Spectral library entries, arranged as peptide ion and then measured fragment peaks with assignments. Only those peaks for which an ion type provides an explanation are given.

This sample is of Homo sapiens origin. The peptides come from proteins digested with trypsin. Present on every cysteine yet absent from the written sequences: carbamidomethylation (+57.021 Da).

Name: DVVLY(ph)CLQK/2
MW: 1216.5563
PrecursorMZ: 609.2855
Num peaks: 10
275.174 10 y2
314.171 7 b3
502.238 25 y7^2
560.290 7 p-98^2
774.292 8 y5-17
791.314 100 y5
830.320 8 b6
887.383 5 y6-17
904.398 73 y6
1003.469 69 y7
Assignment confidence: 99%